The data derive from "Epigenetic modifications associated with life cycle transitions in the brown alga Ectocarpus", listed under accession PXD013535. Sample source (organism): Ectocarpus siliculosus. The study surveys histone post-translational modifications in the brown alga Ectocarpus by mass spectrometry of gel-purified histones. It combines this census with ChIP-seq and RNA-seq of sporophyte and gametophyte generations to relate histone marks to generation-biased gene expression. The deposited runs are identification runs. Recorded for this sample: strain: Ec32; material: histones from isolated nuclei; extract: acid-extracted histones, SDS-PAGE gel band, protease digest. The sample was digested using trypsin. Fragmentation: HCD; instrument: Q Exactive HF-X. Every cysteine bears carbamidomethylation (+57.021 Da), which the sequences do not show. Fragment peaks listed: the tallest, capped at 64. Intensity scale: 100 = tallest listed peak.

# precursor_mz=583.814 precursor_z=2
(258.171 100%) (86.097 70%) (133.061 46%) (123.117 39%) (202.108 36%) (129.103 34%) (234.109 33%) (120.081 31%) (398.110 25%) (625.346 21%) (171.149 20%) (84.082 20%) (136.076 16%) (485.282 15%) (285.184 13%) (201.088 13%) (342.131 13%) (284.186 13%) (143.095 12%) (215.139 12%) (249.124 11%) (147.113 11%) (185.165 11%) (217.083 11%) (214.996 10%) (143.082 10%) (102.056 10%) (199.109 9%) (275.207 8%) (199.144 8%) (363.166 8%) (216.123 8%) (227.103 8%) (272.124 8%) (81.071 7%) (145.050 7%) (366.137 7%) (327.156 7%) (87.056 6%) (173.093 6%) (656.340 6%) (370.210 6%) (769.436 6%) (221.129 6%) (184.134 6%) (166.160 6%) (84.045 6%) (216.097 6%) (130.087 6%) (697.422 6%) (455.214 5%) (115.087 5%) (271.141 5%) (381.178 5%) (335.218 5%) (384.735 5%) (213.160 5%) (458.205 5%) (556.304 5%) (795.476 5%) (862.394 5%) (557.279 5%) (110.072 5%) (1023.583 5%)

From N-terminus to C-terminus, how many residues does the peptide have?
11 residues long.

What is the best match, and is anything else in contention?
VVGNVGFIFTN 0.99

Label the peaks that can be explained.
y1 at 133.061, y2 at 234.109, y3 at 381.178, b2 at 199.144, b4 at 370.210, y2-18 at 216.097, y2-17 at 217.083, y3-18 at 363.166, b7-17 at 656.340, a2 at 171.149, internal VGN at 271.141, imm(L/I) at 86.097, imm(N) at 87.056, imm(F) at 120.081

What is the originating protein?
60S acidic ribosomal protein P0 (Esi_0052_0041, D8LP25), residues 45 to 55.

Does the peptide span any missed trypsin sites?
Zero.

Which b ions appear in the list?
b2 and b4.